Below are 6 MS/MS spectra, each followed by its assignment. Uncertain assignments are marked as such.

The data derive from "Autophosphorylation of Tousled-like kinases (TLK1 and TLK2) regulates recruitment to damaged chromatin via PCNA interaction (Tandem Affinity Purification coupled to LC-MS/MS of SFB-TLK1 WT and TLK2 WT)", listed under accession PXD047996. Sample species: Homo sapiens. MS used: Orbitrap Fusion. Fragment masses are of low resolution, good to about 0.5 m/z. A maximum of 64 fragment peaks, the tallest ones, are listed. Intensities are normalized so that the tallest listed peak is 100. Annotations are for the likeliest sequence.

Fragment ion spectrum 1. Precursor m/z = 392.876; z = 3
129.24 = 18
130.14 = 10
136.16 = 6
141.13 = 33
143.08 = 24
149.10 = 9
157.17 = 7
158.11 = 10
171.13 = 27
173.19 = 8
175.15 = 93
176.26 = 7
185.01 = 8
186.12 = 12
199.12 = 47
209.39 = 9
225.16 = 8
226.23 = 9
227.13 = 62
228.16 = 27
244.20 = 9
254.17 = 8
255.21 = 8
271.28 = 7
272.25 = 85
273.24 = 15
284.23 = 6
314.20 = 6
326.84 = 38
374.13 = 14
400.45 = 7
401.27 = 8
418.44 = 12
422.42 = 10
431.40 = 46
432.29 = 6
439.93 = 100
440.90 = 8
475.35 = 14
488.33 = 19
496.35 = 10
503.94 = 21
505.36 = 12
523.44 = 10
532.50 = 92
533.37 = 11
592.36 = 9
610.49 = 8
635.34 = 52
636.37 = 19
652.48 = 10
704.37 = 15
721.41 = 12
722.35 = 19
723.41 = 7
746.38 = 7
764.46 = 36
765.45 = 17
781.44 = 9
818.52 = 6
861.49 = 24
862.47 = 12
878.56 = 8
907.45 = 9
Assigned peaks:
- y1 +R, 175.15
- y5^2+, 272.25
- y7^2+ +KK, 400.45
- y9^2+ +LP, 505.36
- b7, 818.52
- y1-H2O, 157.17
- y1-NH3, 158.11
- y2-H2O, 244.20
First choice: S(ph)LPKKPSPSR
Conf.: very low
Other contenders: SLPKKPS(ph)PSR, very low; SLPKKPSPS(ph)R, very low
Same sequence; the site is what is uncertain.

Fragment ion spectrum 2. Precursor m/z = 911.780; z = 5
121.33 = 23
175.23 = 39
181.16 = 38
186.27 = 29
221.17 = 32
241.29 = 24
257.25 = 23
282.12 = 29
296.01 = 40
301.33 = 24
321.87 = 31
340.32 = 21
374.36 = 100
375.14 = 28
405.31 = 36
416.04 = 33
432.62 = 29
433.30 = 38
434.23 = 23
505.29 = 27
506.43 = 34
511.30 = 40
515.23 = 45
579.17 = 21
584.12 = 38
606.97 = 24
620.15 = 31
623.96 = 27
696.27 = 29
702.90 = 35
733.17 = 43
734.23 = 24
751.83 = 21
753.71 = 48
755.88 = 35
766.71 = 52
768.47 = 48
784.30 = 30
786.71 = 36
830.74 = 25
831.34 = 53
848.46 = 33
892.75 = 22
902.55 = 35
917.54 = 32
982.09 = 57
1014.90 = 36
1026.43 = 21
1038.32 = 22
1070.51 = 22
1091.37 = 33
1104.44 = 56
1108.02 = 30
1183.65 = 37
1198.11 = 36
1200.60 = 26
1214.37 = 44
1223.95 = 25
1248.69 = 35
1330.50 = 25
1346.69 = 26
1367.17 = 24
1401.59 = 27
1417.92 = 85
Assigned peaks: -
First choice: unidentified

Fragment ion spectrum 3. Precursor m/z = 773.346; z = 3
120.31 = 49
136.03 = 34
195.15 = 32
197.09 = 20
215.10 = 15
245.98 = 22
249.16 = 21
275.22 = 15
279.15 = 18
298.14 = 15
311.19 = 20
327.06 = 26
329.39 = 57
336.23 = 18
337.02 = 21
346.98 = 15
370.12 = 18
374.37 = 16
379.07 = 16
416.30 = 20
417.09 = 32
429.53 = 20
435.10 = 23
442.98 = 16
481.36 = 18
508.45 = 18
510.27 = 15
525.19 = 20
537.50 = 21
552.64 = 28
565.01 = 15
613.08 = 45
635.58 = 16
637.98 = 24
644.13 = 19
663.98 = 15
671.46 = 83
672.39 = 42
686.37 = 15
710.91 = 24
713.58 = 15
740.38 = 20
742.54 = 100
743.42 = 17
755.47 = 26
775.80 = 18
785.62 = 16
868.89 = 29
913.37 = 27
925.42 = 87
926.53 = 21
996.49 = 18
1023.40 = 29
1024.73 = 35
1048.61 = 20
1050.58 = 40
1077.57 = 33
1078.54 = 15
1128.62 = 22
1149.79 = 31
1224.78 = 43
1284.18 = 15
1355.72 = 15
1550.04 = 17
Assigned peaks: -
First choice: unidentified

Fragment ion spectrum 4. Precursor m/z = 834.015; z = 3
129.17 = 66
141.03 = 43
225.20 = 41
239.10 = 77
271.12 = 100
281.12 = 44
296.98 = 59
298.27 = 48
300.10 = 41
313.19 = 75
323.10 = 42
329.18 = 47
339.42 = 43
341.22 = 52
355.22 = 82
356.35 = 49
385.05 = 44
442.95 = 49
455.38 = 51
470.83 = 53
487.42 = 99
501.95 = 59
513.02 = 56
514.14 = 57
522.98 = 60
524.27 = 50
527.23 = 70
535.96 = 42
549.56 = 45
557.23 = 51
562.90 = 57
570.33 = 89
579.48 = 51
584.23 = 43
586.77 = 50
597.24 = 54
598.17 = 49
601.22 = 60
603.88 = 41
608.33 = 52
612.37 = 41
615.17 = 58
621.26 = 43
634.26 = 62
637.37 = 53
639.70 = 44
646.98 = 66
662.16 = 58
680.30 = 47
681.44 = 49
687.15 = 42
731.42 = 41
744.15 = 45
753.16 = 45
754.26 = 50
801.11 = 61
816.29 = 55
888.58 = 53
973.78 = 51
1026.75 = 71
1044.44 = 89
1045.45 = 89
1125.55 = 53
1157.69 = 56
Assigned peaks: -
First choice: unidentified

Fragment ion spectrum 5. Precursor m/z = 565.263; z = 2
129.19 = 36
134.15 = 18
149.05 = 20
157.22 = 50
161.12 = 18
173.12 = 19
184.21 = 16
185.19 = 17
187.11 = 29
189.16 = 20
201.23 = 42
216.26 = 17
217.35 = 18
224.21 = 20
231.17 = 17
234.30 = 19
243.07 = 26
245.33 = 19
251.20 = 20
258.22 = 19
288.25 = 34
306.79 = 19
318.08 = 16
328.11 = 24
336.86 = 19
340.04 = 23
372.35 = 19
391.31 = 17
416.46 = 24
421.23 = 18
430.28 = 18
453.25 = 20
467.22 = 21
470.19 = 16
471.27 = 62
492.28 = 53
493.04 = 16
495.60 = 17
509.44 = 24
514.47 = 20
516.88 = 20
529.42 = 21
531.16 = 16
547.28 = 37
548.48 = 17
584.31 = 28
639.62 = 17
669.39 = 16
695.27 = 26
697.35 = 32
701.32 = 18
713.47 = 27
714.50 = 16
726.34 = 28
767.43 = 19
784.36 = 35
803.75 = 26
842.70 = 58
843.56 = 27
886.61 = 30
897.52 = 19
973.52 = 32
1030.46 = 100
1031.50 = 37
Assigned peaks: -
First choice: none found

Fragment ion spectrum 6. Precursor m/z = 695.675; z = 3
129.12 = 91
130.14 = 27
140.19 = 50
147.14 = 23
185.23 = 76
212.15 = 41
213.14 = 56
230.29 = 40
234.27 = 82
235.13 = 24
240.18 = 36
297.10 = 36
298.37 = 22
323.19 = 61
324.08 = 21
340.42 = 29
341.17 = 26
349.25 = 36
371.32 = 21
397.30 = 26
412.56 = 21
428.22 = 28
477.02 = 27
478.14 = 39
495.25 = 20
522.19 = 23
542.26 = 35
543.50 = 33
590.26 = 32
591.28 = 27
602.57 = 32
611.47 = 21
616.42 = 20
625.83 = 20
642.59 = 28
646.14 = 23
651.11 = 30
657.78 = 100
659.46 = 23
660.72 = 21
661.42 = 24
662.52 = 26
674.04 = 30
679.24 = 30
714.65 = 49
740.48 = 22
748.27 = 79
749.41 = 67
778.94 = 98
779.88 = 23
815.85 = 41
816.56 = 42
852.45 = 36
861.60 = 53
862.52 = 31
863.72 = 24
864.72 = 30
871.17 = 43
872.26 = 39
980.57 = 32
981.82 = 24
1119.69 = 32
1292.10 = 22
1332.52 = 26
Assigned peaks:
- y1 +K, 147.14
- y2 +S, 234.27
- y5 +LEN, 590.26
- y6 +A, 661.42
- y8 +IS, 861.60
- y9^2+ +K, 495.25
- y11^2+ +IE, 616.42
- y15^2+, 864.72
- b2 +QT, 230.29
- y1-H2O, 129.12
- y13-H3PO4^2+, 714.65
- b3-NH3, 341.17
- b11-H2O^2+, 660.72
- y7 or b13^2+, 748.27
- y8 13C, 862.52
First choice: QTQSDLT(ph)IEKISALENSK
Conf.: high
Other contenders: nothing close